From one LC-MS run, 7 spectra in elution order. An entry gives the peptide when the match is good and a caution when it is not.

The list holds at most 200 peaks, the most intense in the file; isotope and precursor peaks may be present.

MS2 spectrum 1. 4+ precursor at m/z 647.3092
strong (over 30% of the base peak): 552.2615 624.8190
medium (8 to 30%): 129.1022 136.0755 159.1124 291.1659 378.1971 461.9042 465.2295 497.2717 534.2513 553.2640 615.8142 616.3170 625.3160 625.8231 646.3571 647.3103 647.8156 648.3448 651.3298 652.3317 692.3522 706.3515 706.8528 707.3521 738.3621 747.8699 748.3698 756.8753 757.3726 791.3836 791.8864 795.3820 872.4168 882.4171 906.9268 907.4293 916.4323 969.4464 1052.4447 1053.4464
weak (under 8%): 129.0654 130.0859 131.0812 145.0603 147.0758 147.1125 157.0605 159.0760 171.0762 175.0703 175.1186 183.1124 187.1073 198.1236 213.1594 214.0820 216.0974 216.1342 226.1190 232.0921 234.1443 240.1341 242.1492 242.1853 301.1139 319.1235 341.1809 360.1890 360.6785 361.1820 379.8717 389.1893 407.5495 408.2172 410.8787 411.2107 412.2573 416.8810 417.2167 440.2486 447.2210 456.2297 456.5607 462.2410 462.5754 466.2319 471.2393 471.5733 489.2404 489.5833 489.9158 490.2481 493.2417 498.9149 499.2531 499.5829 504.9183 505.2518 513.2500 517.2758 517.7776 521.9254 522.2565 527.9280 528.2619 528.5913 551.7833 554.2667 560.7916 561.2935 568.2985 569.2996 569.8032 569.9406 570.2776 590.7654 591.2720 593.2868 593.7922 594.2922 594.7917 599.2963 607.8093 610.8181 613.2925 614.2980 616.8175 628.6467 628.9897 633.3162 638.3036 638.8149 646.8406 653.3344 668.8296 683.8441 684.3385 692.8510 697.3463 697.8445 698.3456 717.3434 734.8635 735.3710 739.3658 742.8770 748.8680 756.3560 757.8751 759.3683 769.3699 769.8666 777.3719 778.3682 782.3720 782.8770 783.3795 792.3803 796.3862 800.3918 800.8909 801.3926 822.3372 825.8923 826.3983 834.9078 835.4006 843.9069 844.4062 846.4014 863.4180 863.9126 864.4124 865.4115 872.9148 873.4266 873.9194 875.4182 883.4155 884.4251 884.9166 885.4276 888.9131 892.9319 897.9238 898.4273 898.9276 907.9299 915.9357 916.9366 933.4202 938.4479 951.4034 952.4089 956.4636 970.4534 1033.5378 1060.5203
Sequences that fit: {"[Carbamidomethyl]-GTVMVGKPSSHSQYTSSGSVSSSGSK": "35%", "GTVMVGKPSSH[Carbamidomethyl]SQYTSSGSVSSSGSK": "25%", "GTVM[Carbamidomethyl]VGKPSSHSQYTSSGSVSSSGSK": "5%"}
Peak annotations under the best match: 129.10 (y1-H2O) | 130.09 (y1-NH3) | 136.08 (imm Y) | 145.06 (int. SG) | 147.08 (int. SS-CO) | 147.11 (y1) | 157.06 (int. SS-H2O) | 159.11 (int. SV-CO) | 175.07 (int. SS) | 187.11 (int. SV) | 214.08 (int. SSG-H2O) | 216.10 (b2) | 216.13 (y2-H2O) | 232.09 (int. SSG) | 234.14 (y2) | 291.17 (y3) | 319.12 (int. SSGS) | 360.19 (y4-H2O) | 360.68 (y8-H2O(2+)) | 378.20 (y4) | 389.19 (y9-H2O(2+)) | 447.22 (y5-H2O) | 465.23 (y5) | 466.23 (y5 M+1) | 534.25 (y6-H2O) | 552.26 (y6) | 553.26 (y6 M+1) | 554.27 (y6 M+2) | 633.32 (y7-H2O) | 647.31 (parent(4+)) | 651.33 (y7) | 652.33 (y7 M+1) | 653.33 (y7 M+2) | 738.36 (y8) | 739.37 (y8 M+1) | 777.37 (y9-H2O) | 778.37 (y9-H2O M+1) | 795.38 (y9) | 796.39 (y9 M+1) | 882.42 (y10) | 883.42 (y10 M+1) | 884.43 (y10 M+2) | 885.43 (y10 M+3) | 969.45 (y11) | 970.45 (y11 M+1)

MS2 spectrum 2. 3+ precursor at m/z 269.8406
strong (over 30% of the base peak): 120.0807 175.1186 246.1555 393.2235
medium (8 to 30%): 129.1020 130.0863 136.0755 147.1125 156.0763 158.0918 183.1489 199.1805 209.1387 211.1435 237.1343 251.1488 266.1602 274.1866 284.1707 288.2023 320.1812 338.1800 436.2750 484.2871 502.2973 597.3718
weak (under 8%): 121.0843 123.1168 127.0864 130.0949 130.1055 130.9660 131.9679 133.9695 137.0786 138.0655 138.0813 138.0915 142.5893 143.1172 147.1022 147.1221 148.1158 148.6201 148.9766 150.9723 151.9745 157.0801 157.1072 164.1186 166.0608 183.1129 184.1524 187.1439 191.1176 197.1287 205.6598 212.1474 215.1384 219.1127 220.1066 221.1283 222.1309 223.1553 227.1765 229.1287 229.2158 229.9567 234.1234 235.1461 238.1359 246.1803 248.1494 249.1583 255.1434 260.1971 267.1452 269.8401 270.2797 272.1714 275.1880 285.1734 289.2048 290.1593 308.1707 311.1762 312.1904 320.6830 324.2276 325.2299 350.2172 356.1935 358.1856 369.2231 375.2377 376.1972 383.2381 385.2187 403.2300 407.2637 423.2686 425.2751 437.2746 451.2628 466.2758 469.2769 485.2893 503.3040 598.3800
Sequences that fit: {"PIITVHK": "98%"}
Peak annotations: 129.10 (y1-H2O) | 130.09 (y1-NH3) | 130.11 (y1-H2O M+1) | 142.59 (y2(2+)) | 147.11 (y1) | 148.12 (y1 M+1) | 183.15 (a2) | 184.15 (a2 M+1) | 211.14 (b2) | 212.15 (b2 M+1) | 266.16 (y2-H2O) | 267.15 (y2-NH3) | 269.84 (parent(3+)) | 284.17 (y2) | 285.17 (y2 M+1) | 324.23 (b3) | 325.23 (b3 M+1) | 338.18 (int. TVH) | 383.24 (y3) | 407.26 (b4-H2O) | 425.28 (b4) | 451.26 (int. ITVH) | 466.28 (y4-H2O) | 484.29 (y4) | 485.29 (y4 M+1) | 597.37 (y5) | 598.38 (y5 M+1)

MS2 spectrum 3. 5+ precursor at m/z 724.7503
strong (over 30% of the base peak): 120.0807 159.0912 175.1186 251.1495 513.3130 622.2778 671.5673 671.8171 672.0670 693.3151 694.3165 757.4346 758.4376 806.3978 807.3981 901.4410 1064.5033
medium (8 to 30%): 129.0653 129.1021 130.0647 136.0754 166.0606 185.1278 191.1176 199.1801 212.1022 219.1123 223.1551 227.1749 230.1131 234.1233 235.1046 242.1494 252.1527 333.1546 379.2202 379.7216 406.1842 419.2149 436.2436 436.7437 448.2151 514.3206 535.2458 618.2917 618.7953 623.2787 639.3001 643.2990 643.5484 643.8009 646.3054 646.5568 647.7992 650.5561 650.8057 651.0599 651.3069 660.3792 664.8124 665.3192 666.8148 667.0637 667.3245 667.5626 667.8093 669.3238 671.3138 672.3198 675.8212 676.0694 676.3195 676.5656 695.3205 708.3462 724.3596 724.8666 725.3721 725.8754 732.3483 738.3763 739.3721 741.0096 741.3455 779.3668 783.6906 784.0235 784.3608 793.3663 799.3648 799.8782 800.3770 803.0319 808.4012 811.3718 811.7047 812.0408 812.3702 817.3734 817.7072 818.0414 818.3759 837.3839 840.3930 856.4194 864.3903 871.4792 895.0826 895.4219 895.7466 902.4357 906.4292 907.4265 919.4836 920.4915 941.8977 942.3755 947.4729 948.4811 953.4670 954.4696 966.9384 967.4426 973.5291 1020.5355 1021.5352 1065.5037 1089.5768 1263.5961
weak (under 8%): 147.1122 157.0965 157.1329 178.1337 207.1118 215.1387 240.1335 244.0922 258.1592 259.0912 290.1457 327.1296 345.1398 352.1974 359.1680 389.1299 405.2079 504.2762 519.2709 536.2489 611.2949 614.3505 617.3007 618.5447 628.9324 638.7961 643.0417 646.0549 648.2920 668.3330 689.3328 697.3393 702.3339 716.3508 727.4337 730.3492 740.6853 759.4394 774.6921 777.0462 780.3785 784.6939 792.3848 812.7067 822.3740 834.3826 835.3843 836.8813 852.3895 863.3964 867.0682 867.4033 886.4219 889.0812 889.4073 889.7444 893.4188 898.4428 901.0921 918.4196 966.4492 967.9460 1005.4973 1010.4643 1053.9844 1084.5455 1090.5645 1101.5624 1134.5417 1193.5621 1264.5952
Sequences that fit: {"LHTFESHKDEIFQVHWSPHN[Deamidated]ETILASSGTDR": "55%", "LHTFESHKDEIFQVHWSPHNETILASSGTDR picked at isotope +1": "15%", "LHTFESHKDEIFQ[Deamidated]VHWSPHNETILASSGTDR": "5%"}
Peak annotations under the best match: 120.08 (imm F) | 159.09 (imm W) | 175.12 (y1) | 223.16 (a2) | 251.15 (b2) | 252.15 (b2 M+1) | 290.15 (y2) | 352.20 (b3) | 448.22 (y4) | 535.25 (y5) | 536.25 (y5 M+1) | 622.28 (y6) | 623.28 (y6 M+1) | 669.32 (b11(2+)) | 693.32 (y7) | 694.32 (y7 M+1) | 695.32 (y7 M+2) | 793.37 (y15(2+)) | 806.40 (y8) | 807.40 (y8 M+1) | 808.40 (y8 M+2) | 834.38 (b7-H2O) | 835.38 (b7-H2O M+1) | 852.39 (b7) | 856.42 (b14(2+)) | 886.42 (y16(2+)) | 901.09 (b22(3+)) | 919.48 (y9) | 920.49 (y9 M+1) | 1020.54 (y10) | 1021.54 (y10 M+1)

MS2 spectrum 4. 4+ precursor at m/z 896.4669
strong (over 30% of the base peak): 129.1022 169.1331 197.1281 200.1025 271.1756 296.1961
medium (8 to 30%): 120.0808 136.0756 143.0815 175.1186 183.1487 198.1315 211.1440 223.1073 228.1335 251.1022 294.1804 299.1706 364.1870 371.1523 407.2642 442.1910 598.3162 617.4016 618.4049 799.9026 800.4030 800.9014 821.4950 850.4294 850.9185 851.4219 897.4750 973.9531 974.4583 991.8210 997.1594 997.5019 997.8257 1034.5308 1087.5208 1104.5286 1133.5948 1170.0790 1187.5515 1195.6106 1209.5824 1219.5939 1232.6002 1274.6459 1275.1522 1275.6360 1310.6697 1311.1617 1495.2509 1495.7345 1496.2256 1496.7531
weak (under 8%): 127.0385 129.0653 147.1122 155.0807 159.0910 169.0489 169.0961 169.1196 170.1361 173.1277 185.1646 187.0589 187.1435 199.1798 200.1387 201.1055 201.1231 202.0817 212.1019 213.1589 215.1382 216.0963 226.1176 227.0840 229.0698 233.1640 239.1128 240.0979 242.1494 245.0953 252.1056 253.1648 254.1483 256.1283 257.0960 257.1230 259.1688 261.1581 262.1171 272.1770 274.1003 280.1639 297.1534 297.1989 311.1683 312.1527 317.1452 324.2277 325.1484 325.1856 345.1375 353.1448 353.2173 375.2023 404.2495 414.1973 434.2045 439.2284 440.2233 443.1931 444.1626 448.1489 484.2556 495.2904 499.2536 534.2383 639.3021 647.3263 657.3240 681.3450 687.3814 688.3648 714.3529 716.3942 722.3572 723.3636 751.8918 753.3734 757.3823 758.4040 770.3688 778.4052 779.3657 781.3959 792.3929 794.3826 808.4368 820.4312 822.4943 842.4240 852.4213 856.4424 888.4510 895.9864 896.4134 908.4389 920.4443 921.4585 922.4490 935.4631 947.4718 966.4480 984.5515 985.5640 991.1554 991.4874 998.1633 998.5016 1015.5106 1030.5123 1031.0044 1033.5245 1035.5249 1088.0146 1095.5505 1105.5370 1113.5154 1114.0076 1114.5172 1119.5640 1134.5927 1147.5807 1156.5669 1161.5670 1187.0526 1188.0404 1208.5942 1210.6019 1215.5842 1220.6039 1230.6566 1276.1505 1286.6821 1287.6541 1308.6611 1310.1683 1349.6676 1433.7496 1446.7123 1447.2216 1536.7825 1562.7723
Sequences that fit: {"AAGVPVVPGTDAPITSLHEAHEFSNTYGFPIIFK": "90%"}
Peak annotations: 120.08 (imm F) | 129.10 (y1-H2O) | 136.08 (imm Y) | 143.08 (b2) | 147.11 (y1) | 200.10 (b3) | 201.11 (b3 M+1) | 228.13 (int. AGV) | 254.15 (int. GVP) | 256.13 (int. PGT) | 271.18 (a4) | 272.18 (a4 M+1) | 274.10 (int. GTD) | 294.18 (y2) | 296.20 (int. VPV) | 297.20 (int. VPV M+1) | 299.17 (b4) | 324.23 (int. PII) | 325.19 (int. AGVP) | 345.14 (int. GTDA) | 353.22 (int. GVPV) | 371.15 (int. PGTD) | 407.26 (y3) | 439.23 (int. TSLH) | 442.19 (int. PGTDA) | 443.19 (int. PGTDA M+1) | 495.29 (b6) | 617.40 (y5) | 618.40 (y5 M+1) | 821.50 (y7) | 822.49 (y7 M+1) | 850.43 (y14(2+)) | 984.55 (y8) | 997.16 (y27(3+)) | 997.50 (y27(3+) M+1) | 1095.55 (y30(3+)) | 1147.58 (y32(3+)) | 1274.65 (y22(2+)) | 1275.15 (y22(2+) M+1) | 1286.68 (y11) | 1310.17 (y23(2+)) | 1433.75 (b16) | 1446.71 (y26(2+)) | 1447.22 (y26(2+) M+1) | 1495.25 (y27(2+)) | 1562.77 (y13)

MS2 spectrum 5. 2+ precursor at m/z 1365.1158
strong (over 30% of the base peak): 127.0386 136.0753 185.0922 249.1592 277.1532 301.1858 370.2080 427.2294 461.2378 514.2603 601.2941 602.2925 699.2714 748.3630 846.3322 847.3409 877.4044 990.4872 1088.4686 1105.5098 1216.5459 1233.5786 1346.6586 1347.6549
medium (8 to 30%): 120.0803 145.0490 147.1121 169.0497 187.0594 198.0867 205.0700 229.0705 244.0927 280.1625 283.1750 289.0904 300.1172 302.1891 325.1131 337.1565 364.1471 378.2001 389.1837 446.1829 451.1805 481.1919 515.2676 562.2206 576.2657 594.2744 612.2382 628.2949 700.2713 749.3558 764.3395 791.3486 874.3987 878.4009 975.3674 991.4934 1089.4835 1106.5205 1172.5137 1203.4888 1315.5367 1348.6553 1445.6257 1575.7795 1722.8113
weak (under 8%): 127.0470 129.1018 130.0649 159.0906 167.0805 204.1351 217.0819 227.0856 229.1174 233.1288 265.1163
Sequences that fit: {"LYTTDQSTFDILQDLEFSSGS[Phospho]PGK": "99%"}
Peak annotations: 120.08 (imm F) | 129.10 (y1-H2O) | 136.08 (imm Y) | 147.11 (y1) | 204.14 (y2) | 217.08 (int. TD) | 229.12 (int. DI) | 244.09 (int. DQ) | 249.16 (a2) | 265.12 (int. YT) | 277.15 (b2) | 283.18 (y3-H2O) | 301.19 (y3) | 302.19 (y3 M+1) | 364.15 (int. TFD) | 370.21 (y4-H3PO4) | 378.20 (b3) | 427.23 (y5-H3PO4) | 446.18 (int. TTDQ) | 451.18 (int. STFD) | 461.24 (b4-H2O) | 481.19 (int. YTTD) | 514.26 (y6-H3PO4) | 515.27 (y6-H3PO4 M+1) | 576.27 (b5-H2O) | 594.27 (b5) | 601.29 (y7-H3PO4) | 602.29 (y7-H3PO4 M+1) | 612.24 (y6) | 699.27 (y7) | 700.27 (y7 M+1) | 748.36 (y8-H3PO4) | 791.35 (b7-H2O) | 846.33 (y8) | 847.34 (y8 M+1) | 877.40 (y9-H3PO4) | 878.40 (y9-H3PO4 M+1) | 975.37 (y9) | 990.49 (y10-H3PO4) | 991.49 (y10-H3PO4 M+1) | 1088.47 (y10) | 1105.51 (y11-H3PO4) | 1106.52 (y11-H3PO4 M+1) | 1172.51 (b10) | 1203.49 (y11) | 1233.58 (y12-H3PO4) | 1346.66 (y13-H3PO4) | 1347.65 (y13-H3PO4 M+1) | 1348.66 (y13-H3PO4 M+2)

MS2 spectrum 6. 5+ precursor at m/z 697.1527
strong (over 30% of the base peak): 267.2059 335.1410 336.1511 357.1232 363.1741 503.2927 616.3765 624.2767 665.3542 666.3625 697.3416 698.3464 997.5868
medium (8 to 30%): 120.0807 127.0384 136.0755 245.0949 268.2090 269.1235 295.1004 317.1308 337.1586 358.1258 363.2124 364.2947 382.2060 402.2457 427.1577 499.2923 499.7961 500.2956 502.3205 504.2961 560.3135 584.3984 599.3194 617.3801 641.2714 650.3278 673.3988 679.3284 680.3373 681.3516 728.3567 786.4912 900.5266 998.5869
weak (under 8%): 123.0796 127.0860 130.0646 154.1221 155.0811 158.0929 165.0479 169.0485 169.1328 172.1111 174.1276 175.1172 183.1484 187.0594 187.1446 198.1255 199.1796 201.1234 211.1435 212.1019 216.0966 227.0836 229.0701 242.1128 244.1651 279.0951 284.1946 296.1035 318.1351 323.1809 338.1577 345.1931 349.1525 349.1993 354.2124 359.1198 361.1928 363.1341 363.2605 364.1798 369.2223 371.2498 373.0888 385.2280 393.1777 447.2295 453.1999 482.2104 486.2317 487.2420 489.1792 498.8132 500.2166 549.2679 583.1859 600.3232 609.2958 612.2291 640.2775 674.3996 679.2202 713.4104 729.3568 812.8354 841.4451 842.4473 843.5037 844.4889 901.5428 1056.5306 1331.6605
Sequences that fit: {"PGSPFLELSQFAGYQLYDNEEVPGGGIITGIGR": "99%"}
Peak annotations: 120.08 (imm F) | 127.09 (a2) | 136.08 (imm Y) | 155.08 (b2) | 158.09 (y1-NH3) | 175.12 (y1) | 212.10 (int. PGG) | 242.11 (b3) | 269.12 (int. PGGG) | 284.19 (int. GII) | 349.15 (int. GYQ) | 359.12 (int. DNE) | 382.21 (int. PGGGI) | 385.23 (y8-NH3(2+)) | 402.25 (y4) | 486.23 (b5) | 499.29 (y11(2+)) | 499.80 (y11(2+) M+1) | 500.30 (y11(2+) M+2) | 503.29 (y5) | 504.30 (y5 M+1) | 599.32 (b6) | 600.32 (b6 M+1) | 616.38 (y6) | 617.38 (y6 M+1) | 728.36 (b7) | 729.36 (b7 M+1) | 841.45 (b8) | 842.45 (b8 M+1) | 843.50 (y9) | 900.53 (y10) | 997.59 (y11) | 998.59 (y11 M+1) | 1056.53 (b10) | 1331.66 (b13)

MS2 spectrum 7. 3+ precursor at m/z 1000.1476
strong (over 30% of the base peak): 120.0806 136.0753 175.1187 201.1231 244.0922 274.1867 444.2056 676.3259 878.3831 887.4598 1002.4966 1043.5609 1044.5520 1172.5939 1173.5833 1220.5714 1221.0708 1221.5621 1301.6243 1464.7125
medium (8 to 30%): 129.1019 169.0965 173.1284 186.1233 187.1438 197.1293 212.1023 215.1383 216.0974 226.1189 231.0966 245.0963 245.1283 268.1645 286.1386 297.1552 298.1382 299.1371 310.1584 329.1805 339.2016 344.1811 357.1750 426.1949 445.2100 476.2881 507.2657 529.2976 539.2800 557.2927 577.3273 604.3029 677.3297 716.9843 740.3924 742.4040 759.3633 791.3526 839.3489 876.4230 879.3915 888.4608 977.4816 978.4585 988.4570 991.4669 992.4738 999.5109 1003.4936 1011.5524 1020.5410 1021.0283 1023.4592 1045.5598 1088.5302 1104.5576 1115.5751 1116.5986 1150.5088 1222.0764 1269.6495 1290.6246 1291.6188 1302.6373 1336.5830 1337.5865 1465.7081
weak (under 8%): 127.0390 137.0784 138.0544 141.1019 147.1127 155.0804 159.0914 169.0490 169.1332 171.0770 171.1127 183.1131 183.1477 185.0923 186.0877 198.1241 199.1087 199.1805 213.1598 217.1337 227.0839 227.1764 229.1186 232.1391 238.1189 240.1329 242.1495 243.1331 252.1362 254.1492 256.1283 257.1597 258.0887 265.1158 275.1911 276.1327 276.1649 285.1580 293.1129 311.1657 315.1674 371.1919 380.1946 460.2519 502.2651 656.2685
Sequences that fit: {"SLQDIPPGTFVC[Carbamidomethyl]EYVGELISDSEADVR picked at isotope +2": "99%"}
Peak annotations: 120.08 (imm F) | 136.08 (imm Y) | 137.08 (imm Y M+1) | 173.13 (a2) | 175.12 (y1) | 183.11 (b2-H2O) | 201.12 (b2) | 238.12 (int. PGT-H2O) | 252.14 (int. PPG) | 256.13 (int. PGT) | 257.16 (y2-NH3) | 274.19 (y2) | 275.19 (y2 M+1) | 286.14 (int. VGE) | 329.18 (b3) | 357.18 (int. LQD) | 426.19 (b4-H2O) | 444.21 (b4) | 445.21 (b4 M+1) | 460.25 (y4) | 502.27 (int. PGTFV) | 529.30 (a5) | 539.28 (b5-H2O) | 557.29 (b5) | 676.33 (y6) | 677.33 (y6 M+1) | 791.35 (y7) | 878.38 (y8) | 879.39 (y8 M+1) | 991.47 (y9) | 992.47 (y9 M+1) | 1104.56 (y10) | 1220.57 (y22(2+)) | 1221.07 (y22(2+) M+1) | 1221.56 (y22(2+) M+2) | 1290.62 (y12) | 1291.62 (y12 M+1)

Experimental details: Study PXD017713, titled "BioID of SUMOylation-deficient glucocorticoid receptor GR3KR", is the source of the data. In terms of species, the sample is from Homo sapiens. Biotinylated proteins purified on Strep-Tactin beads, eluted with biotin, reduced, alkylated, trypsin digested, C18 cleanup; nanoLC C18 60-min gradient on Orbitrap Elite, DDA top20 CID in ion trap. Recorded for this sample: strain: Flp-In 293 T-REx; material: cells; genotype: BirA*-GR3KR SUMOylation-deficient glucocorticoid receptor (K277,293,703R), tetracycline-inducible; treatment: dexamethasone; time: 6 h; extract: Strep-Tactin biotin pull-down. Protease used: trypsin. These are HCD spectra acquired on LTQ Orbitrap Elite.